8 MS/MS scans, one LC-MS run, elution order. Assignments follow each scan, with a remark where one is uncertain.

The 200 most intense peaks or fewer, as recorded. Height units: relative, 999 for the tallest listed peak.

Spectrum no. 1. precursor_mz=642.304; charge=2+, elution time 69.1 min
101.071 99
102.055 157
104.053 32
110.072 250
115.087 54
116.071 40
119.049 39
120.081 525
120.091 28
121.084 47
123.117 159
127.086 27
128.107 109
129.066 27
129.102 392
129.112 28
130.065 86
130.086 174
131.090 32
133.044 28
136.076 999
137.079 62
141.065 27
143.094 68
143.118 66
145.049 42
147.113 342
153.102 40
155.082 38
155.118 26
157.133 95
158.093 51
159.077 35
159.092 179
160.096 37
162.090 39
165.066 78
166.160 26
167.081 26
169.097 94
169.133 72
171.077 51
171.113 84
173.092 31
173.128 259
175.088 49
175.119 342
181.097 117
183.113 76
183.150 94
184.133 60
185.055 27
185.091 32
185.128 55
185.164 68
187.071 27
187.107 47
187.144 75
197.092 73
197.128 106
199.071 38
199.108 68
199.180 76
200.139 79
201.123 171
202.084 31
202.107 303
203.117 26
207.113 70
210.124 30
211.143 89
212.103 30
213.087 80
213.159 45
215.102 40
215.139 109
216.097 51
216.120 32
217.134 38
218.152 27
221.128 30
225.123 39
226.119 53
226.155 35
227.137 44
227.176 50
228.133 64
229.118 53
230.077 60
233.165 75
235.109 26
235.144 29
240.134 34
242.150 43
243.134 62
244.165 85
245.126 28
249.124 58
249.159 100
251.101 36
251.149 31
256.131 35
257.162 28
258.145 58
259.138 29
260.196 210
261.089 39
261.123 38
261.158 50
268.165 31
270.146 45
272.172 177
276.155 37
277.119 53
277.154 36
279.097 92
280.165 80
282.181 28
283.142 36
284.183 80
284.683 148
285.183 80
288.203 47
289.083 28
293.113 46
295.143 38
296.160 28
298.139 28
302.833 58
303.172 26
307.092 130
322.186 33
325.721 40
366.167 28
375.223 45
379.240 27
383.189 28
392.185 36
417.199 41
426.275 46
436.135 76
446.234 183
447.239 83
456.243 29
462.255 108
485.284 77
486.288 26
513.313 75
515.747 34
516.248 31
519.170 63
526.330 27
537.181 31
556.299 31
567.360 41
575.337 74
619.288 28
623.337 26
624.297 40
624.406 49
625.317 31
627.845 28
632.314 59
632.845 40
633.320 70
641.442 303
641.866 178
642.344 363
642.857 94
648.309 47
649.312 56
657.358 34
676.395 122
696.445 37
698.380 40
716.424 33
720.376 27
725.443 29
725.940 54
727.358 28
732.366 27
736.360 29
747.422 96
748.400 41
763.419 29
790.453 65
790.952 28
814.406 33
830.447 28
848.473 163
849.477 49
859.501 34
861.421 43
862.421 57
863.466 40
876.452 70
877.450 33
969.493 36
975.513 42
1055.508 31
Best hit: [Formyl]-DYETATLSDIK
Confidence in the match: 85%
Other contenders: other [15%]
Interpreted peaks:
| m/z | ion |
|---|---|
| 102.055 | imm(E) |
| 129.102 | y1-H2O |
| 130.086 | y1-NH3 |
| 131.090 | y1-NH3 iso1 |
| 136.076 | imm(Y) |
| 137.079 | imm(Y) iso1 |
| 147.113 | y1 |
| 260.196 | y2 |
| 279.097 | a2 |
| 289.083 | b2-H2O |
| 307.092 | b2 |
| 375.223 | y3 |
| 417.199 | internal TLSD |
| 436.135 | b3 |
| 462.255 | y4 |
| 519.170 | b4-H2O |
| 537.181 | b4 |
| 575.337 | y5 |
| 747.422 | y7 |
| 848.473 | y8 |
| 849.477 | y8 iso1 |

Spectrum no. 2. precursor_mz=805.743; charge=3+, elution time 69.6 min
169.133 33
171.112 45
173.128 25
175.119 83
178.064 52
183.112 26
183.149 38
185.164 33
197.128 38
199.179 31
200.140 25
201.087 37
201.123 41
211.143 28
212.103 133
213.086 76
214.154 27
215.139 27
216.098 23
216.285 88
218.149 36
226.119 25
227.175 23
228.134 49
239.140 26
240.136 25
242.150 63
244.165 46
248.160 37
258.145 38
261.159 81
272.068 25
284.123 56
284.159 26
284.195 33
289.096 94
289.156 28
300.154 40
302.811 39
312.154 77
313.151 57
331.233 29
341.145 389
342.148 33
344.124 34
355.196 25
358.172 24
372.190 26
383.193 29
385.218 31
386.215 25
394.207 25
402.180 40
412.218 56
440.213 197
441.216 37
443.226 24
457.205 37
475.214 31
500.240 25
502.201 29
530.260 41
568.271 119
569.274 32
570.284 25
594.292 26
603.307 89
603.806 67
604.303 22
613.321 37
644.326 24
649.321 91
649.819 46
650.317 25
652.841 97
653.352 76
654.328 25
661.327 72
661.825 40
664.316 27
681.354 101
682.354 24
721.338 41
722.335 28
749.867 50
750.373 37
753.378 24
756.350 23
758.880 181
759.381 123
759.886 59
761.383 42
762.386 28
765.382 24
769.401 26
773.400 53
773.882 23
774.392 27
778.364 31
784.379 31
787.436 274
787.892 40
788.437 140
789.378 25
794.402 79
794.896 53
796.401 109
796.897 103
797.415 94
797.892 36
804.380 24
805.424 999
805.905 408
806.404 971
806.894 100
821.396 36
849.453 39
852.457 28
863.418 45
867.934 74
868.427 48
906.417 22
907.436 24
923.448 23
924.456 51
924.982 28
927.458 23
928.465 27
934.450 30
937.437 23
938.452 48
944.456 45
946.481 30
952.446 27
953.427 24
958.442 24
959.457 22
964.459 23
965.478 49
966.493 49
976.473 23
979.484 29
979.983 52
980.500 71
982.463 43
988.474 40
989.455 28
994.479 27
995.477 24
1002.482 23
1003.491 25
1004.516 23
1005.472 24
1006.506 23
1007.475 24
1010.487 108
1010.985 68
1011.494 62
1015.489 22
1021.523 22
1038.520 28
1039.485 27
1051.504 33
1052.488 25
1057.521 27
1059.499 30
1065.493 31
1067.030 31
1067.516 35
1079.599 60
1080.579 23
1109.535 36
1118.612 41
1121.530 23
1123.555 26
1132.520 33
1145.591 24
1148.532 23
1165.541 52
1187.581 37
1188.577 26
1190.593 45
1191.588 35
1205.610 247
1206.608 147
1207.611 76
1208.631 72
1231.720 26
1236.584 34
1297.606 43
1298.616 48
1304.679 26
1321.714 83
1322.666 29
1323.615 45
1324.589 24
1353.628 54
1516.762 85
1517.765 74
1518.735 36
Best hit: [Delta:H(2)C(2)]-GGAEVQIFAPDVPQMHVIDHTK
Confidence in the match: 90%
Other contenders: none close
Interpreted peaks:
| m/z | ion |
|---|---|
| 212.103 | b3 |
| 248.160 | y2 |
| 284.123 | internal APD |
| 300.154 | internal AEV |
| 312.154 | internal PDV |
| 313.151 | a4 |
| 341.145 | b4 |
| 342.148 | b4 iso1 |
| 383.193 | internal APDV |
| 385.218 | y3 |
| 412.218 | a5 |
| 440.213 | b5 |
| 441.216 | b5 iso1 |
| 500.240 | y4 |
| 568.271 | b6 |
| 569.274 | b6 iso1 |
| 603.307 | y10++ |
| 603.806 | y10++ iso1 |
| 604.303 | y10++ iso2 |
| 644.326 | y11-NH3++ |
| 652.841 | y11++ |
| 681.354 | b7 |
| 682.354 | b7 iso1 |
| 758.880 | y13++ |
| 759.381 | y13++ iso1 |
| 759.886 | y13++ iso2 |
| 794.402 | y14++ |
| 849.453 | y7 |
| 867.934 | y15++ |
| 979.484 | b10-NH3 |
| 979.983 | y17-NH3++ |
| 980.500 | y8 |
| 1205.610 | y10 |
| 1206.608 | y10 iso1 |
| 1207.611 | y10 iso2 |
| 1304.679 | y11 |
| 1516.762 | y13 |
| 1517.765 | y13 iso1 |

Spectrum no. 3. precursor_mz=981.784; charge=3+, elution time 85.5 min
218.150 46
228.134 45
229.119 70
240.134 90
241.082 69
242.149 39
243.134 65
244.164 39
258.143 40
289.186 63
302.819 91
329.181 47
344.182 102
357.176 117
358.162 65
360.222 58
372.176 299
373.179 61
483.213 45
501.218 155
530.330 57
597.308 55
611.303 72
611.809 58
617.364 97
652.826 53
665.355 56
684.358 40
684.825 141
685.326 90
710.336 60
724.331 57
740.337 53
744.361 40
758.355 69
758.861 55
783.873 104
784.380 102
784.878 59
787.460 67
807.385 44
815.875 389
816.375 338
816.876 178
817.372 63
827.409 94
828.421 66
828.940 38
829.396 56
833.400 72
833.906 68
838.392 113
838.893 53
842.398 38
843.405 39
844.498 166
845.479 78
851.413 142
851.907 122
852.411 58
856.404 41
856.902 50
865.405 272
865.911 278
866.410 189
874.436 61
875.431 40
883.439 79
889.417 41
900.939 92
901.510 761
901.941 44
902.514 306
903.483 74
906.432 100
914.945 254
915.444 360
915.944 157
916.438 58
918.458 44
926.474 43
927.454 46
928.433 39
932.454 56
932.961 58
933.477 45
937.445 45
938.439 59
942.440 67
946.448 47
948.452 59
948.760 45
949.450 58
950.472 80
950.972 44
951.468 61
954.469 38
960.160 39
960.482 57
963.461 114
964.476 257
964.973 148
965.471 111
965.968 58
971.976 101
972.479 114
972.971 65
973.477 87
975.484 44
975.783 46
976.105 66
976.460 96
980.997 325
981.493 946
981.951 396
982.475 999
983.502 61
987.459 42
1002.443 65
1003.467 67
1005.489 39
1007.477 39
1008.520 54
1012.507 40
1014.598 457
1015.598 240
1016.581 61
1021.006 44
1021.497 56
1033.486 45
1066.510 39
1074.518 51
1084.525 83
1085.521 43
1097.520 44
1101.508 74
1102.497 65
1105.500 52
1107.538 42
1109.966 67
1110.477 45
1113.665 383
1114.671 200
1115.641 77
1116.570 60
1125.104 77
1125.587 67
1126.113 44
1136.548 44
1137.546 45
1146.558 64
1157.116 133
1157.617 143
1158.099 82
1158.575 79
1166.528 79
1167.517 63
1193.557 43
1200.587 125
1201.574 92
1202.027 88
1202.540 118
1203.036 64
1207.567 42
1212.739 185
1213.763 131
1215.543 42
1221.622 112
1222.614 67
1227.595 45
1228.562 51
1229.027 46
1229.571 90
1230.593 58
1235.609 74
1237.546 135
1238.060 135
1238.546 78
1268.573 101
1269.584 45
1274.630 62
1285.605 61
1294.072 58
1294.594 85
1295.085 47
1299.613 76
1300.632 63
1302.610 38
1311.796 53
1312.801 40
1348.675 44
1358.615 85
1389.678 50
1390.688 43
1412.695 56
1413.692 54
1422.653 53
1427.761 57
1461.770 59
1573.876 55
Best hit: VEQIAAIAQELNELDYYDSHNVNTR, carrying a calcium ion in place of two protons (+37.947 Da) at an undetermined site
Confidence in the match: 40%
Other contenders: other [60%]
Interpreted peaks:
| m/z | ion |
|---|---|
| 229.119 | b2 |
| 329.181 | a3 |
| 357.176 | b3 |
| 740.337 | y12-NH3++ |
| 827.409 | y7 |
| 942.440 | y8 |
| 948.760 | y24+++ |
| 975.783 | p-H2O+++ |
| 976.105 | p-NH3+++ |
| 1105.500 | y9 |
| 1109.966 | y18++ |
| 1110.477 | y18++ iso1 |
| 1202.027 | y20++ |
| 1229.027 | y21-NH3++ |
| 1237.546 | y21++ |
| 1268.573 | y10 |
| 1269.584 | y10 iso1 |
| 1294.072 | y22++ |
| 1422.653 | y24++ |

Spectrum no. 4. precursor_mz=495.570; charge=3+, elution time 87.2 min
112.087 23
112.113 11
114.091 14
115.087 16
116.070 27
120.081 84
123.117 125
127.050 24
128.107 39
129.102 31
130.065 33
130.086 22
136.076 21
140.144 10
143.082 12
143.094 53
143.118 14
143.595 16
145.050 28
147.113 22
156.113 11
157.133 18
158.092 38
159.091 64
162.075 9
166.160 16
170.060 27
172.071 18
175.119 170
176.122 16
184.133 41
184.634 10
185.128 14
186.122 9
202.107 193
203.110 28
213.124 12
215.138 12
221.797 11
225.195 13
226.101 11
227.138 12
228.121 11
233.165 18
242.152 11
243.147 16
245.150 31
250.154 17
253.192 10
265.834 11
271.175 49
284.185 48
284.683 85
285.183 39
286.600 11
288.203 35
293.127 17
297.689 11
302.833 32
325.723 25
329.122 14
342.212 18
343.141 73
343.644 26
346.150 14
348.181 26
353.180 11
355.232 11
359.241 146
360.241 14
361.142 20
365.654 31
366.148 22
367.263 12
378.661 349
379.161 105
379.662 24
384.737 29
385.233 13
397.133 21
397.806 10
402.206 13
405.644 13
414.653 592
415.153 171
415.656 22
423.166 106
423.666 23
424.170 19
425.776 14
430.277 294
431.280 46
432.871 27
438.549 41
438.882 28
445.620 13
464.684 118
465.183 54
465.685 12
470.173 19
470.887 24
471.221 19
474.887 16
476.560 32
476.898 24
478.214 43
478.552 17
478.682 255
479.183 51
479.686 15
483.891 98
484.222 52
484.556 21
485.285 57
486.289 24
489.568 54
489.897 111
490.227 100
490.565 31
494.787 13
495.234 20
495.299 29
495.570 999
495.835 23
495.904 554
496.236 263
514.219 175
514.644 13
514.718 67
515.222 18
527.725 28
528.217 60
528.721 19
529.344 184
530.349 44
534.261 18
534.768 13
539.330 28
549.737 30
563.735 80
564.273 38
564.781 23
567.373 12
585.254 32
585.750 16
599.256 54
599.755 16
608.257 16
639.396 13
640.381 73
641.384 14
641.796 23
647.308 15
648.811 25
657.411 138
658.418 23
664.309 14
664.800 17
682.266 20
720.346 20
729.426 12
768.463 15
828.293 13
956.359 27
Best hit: GNWGFLDQVAALR and a calcium ion in place of two protons (+37.947 Da), position not fixed by the fragments
Confidence in the match: 90%
Other contenders: none close
Interpreted peaks:
| m/z | ion |
|---|---|
| 112.087 | imm(R-NH3) |
| 120.081 | imm(F) |
| 158.092 | y1-NH3 |
| 159.091 | imm(W) |
| 172.071 | b2 |
| 175.119 | y1 |
| 176.122 | y1 iso1 |
| 242.152 | internal VAA |
| 271.175 | y2-NH3 |
| 288.203 | y2 |
| 342.212 | y3-NH3 |
| 355.232 | internal VAAL |
| 359.241 | y3 |
| 360.241 | y3 iso1 |
| 430.277 | y4 |
| 431.280 | y4 iso1 |
| 438.549 | y11+++ |
| 438.882 | y11+++ iso1 |
| 476.560 | y12+++ |
| 476.898 | y12+++ iso1 |
| 489.568 | p-H2O+++ |
| 489.897 | p-NH3+++ |
| 490.227 | p-NH3+++ iso1 |
| 490.565 | p-NH3+++ iso2 |
| 495.570 | p+++ |
| 495.904 | p+++ iso1 |
| 496.236 | p+++ iso2 |
| 529.344 | y5 |
| 530.349 | y5 iso1 |
| 564.273 | y10++ |
| 640.381 | y6-NH3 |
| 641.384 | y6-NH3 iso1 |
| 648.811 | y11-NH3++ |
| 657.411 | y6 |
| 658.418 | y6 iso1 |
| 828.293 | b7 |
| 956.359 | b8 |

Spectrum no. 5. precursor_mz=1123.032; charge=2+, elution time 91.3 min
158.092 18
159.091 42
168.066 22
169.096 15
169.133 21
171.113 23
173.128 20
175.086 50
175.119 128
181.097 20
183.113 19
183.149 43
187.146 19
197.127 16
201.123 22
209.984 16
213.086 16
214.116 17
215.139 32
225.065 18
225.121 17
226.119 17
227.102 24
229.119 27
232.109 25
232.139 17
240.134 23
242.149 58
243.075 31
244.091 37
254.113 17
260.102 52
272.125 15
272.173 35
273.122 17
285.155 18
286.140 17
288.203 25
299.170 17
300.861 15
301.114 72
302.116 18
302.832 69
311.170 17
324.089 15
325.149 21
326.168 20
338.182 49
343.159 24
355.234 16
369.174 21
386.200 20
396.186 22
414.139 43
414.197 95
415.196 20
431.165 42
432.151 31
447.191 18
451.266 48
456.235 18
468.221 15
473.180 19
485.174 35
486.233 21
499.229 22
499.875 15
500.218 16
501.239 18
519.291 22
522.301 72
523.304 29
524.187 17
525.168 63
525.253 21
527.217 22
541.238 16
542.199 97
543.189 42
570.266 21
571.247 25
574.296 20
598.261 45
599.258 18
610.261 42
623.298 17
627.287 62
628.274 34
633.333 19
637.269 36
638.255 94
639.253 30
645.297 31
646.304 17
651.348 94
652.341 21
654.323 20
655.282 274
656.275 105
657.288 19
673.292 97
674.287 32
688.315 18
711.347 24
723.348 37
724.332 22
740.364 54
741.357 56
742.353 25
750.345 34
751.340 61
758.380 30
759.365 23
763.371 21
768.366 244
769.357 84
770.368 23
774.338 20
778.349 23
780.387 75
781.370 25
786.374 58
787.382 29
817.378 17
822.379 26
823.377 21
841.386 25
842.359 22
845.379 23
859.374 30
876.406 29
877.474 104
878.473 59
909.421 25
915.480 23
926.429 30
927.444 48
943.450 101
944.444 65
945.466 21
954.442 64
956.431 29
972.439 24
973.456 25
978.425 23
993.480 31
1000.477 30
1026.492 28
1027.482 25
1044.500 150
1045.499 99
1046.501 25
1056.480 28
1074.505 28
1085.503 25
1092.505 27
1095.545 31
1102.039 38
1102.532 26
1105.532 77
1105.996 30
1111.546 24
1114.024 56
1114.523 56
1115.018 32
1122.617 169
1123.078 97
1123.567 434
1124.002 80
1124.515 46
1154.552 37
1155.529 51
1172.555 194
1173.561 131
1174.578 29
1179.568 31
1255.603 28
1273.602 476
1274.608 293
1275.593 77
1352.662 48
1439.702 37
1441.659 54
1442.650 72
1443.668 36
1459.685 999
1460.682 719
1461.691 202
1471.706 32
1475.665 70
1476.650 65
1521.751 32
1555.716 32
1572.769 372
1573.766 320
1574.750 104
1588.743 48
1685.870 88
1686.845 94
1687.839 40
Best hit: GW[Oxidation]GDQLIWTQTYEEALYR
Confidence in the match: 75%
Other contenders: other [25%]
Interpreted peaks:
| m/z | ion |
|---|---|
| 158.092 | y1-NH3 |
| 159.091 | imm(W) |
| 175.119 | y1 |
| 232.109 | a2 |
| 242.149 | internal QL |
| 244.091 | internal DQ |
| 260.102 | b2 |
| 301.114 | internal GDQ |
| 302.116 | internal GDQ iso1 |
| 338.182 | y2 |
| 355.234 | internal QLI |
| 414.139 | b4-H2O |
| 414.197 | internal GDQL |
| 415.196 | internal GDQL iso1 |
| 432.151 | b4 |
| 451.266 | y3 |
| 522.301 | y4 |
| 523.304 | y4 iso1 |
| 542.199 | b5-H2O |
| 633.333 | y5-H2O |
| 645.297 | a6 |
| 646.304 | a6 iso1 |
| 651.348 | y5 |
| 655.282 | b6-H2O |
| 673.292 | b6 |
| 758.380 | a7 |
| 768.366 | b7-H2O |
| 769.357 | b7-NH3 |
| 780.387 | y6 |
| 786.374 | b7 |
| 787.382 | b7 iso1 |
| 926.429 | y7-NH3 |
| 943.450 | y7 |
| 954.442 | b8-H2O |
| 993.480 | y16++ |
| 1026.492 | y8-H2O |
| 1027.482 | y8-NH3 |
| 1044.500 | y8 |
| 1045.499 | y8 iso1 |
| 1046.501 | y8 iso2 |
| 1056.480 | b9-NH3 |
| 1085.503 | y17-H2O++ |
| 1114.024 | p-H2O++ |
| 1114.523 | p-H2O++ iso1 |
| 1115.018 | p-H2O++ iso2 |
| 1154.552 | y9-H2O |
| 1155.529 | y9-NH3 |
| 1172.555 | y9 |
| 1173.561 | y9 iso1 |
| 1255.603 | y10-H2O |
| 1273.602 | y10 |
| 1274.608 | y10 iso1 |
| 1441.659 | y11-H2O |
| 1442.650 | y11-NH3 |
| 1459.685 | y11 |
| 1460.682 | y11 iso1 |
| 1461.691 | y11 iso2 |
| 1572.769 | y12 |
| 1573.766 | y12 iso1 |

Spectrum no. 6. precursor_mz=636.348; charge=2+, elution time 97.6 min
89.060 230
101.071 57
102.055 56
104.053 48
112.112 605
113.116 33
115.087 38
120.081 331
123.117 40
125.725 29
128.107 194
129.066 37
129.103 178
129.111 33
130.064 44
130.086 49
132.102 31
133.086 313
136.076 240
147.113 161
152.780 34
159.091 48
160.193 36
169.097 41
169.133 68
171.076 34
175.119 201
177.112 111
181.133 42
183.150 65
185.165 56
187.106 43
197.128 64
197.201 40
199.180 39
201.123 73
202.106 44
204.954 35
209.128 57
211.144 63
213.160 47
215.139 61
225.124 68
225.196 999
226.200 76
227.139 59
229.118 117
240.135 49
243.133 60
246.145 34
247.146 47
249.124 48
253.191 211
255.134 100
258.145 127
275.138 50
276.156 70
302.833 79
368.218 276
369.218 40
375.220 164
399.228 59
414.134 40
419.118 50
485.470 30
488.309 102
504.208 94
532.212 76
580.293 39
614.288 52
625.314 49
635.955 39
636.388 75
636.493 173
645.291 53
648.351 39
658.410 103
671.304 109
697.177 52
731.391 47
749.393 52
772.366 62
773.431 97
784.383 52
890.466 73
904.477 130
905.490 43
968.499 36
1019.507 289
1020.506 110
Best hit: [Delta:H(2)C(2)]-LLDMDGIIVEK
Confidence in the match: 85%
Other contenders: other [15%]
Interpreted peaks:
| m/z | ion |
|---|---|
| 102.055 | imm(E) |
| 104.053 | imm(M) |
| 112.112 | a1 |
| 113.116 | a1 iso1 |
| 129.103 | y1-H2O |
| 130.086 | y1-NH3 |
| 147.113 | y1 |
| 185.165 | internal IV-CO |
| 201.123 | internal LD-CO |
| 213.160 | internal IV |
| 225.196 | a2 |
| 226.200 | a2 iso1 |
| 229.118 | internal LD |
| 253.191 | b2 |
| 258.145 | y2-H2O |
| 276.156 | y2 |
| 368.218 | b3 |
| 369.218 | b3 iso1 |
| 375.220 | y3 |
| 488.309 | y4 |
| 614.288 | b5 |
| 658.410 | y6 |
| 671.304 | b6 |
| 773.431 | y7 |
| 784.383 | b7 |
| 904.477 | y8 |
| 1019.507 | y9 |
| 1020.506 | y9 iso1 |

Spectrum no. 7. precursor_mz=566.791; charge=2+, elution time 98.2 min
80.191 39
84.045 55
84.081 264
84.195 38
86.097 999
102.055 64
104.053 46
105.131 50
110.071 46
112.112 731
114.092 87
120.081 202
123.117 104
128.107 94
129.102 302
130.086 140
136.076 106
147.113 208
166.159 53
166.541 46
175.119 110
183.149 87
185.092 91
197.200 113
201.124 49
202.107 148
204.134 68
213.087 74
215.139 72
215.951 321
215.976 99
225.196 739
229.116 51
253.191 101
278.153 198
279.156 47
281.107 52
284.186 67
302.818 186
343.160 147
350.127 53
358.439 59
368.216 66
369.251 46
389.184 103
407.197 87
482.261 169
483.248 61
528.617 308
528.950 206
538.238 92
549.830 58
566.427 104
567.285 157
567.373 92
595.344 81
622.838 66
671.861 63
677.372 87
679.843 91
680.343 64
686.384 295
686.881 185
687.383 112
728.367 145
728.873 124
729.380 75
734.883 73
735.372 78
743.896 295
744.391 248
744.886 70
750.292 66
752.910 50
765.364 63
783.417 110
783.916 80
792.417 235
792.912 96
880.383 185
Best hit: [Delta:H(2)C(2)]-ILDNLMEMK
Confidence in the match: 90%
Other contenders: none close
Interpreted peaks:
| m/z | ion |
|---|---|
| 84.045 | imm(E-H2O) |
| 84.081 | imm(K-NH3) |
| 86.097 | imm(L/I) |
| 102.055 | imm(E) |
| 104.053 | imm(M) |
| 112.112 | a1 |
| 129.102 | y1-H2O |
| 130.086 | y1-NH3 |
| 147.113 | y1 |
| 201.124 | internal LD-CO |
| 225.196 | a2 |
| 229.116 | internal LD |
| 253.191 | b2 |
| 278.153 | y2 |
| 279.156 | y2 iso1 |
| 343.160 | internal LDN |
| 368.216 | b3 |
| 389.184 | y3-H2O |
| 407.197 | y3 |
| 482.261 | b4 |
| 538.238 | y4 |
| 595.344 | b5 |
| 765.364 | y6 |
| 880.383 | y7 |

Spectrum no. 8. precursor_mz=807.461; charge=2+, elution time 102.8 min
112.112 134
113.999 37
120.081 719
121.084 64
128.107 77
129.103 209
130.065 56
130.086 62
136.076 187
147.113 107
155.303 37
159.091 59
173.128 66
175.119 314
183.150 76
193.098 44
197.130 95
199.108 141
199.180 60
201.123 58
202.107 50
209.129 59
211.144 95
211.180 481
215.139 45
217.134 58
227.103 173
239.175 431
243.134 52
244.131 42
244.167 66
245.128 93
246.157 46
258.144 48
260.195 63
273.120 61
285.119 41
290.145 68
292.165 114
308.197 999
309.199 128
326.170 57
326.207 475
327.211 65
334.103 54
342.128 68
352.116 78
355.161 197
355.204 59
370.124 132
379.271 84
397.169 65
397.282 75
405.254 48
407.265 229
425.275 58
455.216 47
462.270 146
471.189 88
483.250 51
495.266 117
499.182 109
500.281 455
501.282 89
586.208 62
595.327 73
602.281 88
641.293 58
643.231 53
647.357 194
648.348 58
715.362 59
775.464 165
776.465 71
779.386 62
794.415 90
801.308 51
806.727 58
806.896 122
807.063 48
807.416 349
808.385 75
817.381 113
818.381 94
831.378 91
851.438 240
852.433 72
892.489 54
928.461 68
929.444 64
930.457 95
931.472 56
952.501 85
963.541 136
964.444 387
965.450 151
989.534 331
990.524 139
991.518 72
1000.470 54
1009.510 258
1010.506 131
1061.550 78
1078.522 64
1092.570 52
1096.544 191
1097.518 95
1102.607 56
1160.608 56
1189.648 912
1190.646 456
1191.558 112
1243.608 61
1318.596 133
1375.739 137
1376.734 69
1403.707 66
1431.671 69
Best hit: [Delta:H(2)C(2)]-VLSVPESTPFTAVLK
Confidence in the match: 80%
Other contenders: other [20%]
Interpreted peaks:
| m/z | ion |
|---|---|
| 120.081 | imm(F) |
| 121.084 | imm(F) iso1 |
| 129.103 | y1-H2O |
| 130.086 | y1-NH3 |
| 147.113 | y1 |
| 211.180 | a2 |
| 239.175 | b2 |
| 260.195 | y2 |
| 308.197 | b3-H2O |
| 309.199 | b3-H2O iso1 |
| 326.170 | internal VPE |
| 326.207 | b3 |
| 327.211 | b3 iso1 |
| 397.282 | a4 |
| 407.265 | b4-H2O |
| 425.275 | b4 |
| 595.327 | y11++ |
| 775.464 | y7 |
| 776.465 | y7 iso1 |
| 963.541 | y9 |
| 1092.570 | y10 |
| 1189.648 | y11 |
| 1190.646 | y11 iso1 |
| 1375.739 | y13 |
| 1376.734 | y13 iso1 |

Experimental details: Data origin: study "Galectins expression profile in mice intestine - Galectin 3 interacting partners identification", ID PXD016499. Origin (species): Mus musculus. Experimental condition: strain: C57BL/6; material: jejunum enterocytes. Proteolytic enzyme: trypsin. The spectra were recorded with HCD fragmentation.